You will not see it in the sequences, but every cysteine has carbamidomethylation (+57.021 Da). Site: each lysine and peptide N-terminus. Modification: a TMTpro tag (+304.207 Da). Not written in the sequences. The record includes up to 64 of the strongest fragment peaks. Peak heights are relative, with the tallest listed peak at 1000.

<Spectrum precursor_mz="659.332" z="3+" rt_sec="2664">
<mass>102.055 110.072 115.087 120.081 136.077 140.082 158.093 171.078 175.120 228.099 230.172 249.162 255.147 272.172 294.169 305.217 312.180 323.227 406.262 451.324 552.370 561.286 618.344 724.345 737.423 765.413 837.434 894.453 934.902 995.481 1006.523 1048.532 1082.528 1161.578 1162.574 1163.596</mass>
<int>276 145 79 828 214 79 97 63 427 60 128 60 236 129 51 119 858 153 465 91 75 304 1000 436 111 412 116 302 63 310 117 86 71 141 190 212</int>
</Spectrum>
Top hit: TPDFESTGLYSAMPR [0.99]
Mods: only the fixed ones; Formula: C81[13C]7H135N19[15N]2O28S; Bond coverage: 10 of 14; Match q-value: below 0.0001; From protein: Glycine amidinotransferase, mitochondrial (Gatm, Q9D964); Residues: 155-169; Species: Mus musculus; Measured neutral mass: 1974.974 Da; Order taken from the database: P2-D3, S6-T7, S11-M13
Interpreted peaks: 618.344 is b3; 120.081 is immonium F; 406.262 is b1; 724.345 is y6; 175.120 is y1; 765.413 is b4; 561.286 is y5; 894.453 is b5; 102.055 is immonium E; 255.147 is y2-NH3; 136.077 is immonium Y; 272.172 is y2; 305.217 is whole tag; 837.434 is y7; 158.093 is y1-NH3; 1082.528 is b7

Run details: Source organism: Mus musculus. Experimental condition: material: medial prefrontal cortex. Digestion: trypsin. Source instrument: Orbitrap Fusion Lumos.